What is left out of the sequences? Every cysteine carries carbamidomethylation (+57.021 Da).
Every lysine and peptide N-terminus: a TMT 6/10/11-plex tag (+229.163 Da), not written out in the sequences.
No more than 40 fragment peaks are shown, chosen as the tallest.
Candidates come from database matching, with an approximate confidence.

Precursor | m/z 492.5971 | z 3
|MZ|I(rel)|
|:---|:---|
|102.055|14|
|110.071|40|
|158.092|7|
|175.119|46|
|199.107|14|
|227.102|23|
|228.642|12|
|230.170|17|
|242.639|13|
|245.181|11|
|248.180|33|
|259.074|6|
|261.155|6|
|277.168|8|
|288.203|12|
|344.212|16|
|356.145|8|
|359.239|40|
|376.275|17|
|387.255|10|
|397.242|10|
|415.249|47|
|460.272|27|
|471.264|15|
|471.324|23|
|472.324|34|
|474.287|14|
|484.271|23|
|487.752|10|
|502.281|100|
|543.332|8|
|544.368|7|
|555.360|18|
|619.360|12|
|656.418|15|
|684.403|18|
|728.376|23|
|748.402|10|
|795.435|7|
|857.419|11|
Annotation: Imm-E (102.055) | y1-NH3+ (158.092) | y1+ (175.119) | internal-PE-CO (199.107) | internal-PE (227.102) | intact tag (230.170) | y2+ (288.203) | b1+ (344.212) | internal-PEE (356.145) | y3+ (359.239) | a2+ (387.255) | b2-H2O+ (397.242) | b2+ (415.249) | parent-CH4SO+++ (471.264) | y4+ (472.324) | a3+ (474.287) | b3-H2O+ (484.271) | y8++ (487.752) | b3+ (502.281) | y5-CH4SO+ (555.360) | y5+ (619.360) | y6-CH4SO+ (684.403) | b5+ (728.376) | y6+ (748.402) | b6+ (857.419)
Rank 1: NASPEEM(ox)IAIR (confidence 0.99)
Modifications: oxidation on M7; Matched intensity: 70%; Cleavages seen: 9 of 10; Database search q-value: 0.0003; Stretches of unproven order: P4-E5

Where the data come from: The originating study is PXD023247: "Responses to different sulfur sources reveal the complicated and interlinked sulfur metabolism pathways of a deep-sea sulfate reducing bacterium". The biological material was derived from Oceanidesulfovibrio marinus. Recorded for this sample: run type: fraction series; strain: CS1; material: cells. Digest: trypsin. Note that the data were acquired on Q Exactive Plus with HCD fragmentation.